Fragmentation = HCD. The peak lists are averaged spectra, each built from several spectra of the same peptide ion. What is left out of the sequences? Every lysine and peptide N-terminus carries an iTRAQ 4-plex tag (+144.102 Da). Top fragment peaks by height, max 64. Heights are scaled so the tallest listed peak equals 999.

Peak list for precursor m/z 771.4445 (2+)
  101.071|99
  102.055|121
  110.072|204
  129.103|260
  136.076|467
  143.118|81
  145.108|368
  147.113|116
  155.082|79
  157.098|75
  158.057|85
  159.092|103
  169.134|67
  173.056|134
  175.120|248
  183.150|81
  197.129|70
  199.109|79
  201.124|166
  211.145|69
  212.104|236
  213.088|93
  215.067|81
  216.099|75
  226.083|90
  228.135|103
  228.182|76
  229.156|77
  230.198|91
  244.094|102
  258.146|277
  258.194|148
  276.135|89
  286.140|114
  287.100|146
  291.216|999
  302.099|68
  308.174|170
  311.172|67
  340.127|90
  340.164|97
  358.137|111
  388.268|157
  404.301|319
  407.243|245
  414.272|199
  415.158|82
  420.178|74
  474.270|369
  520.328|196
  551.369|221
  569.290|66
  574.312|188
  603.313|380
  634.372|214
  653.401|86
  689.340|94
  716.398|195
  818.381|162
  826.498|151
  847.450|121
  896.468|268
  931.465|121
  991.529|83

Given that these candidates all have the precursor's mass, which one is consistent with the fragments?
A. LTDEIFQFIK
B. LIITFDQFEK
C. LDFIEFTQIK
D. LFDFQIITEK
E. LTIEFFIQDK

Result: A, LTDEIFQFIK. Matched b and y ion counts: 9 for A, 2 for B, 3 for C, 3 for D and 2 for E.

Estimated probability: 0.99
Ions assigned: immonium Q at 101.071; immonium E at 102.055; cleaved tag at 145.108; a1+ at 230.198; b1+ at 258.194; y1+ at 291.216; y2+ at 404.301; b3+ at 474.270; y3+ at 551.369; b4+ at 603.313; b5+ at 716.398; y5+ at 826.498; b7+ at 991.529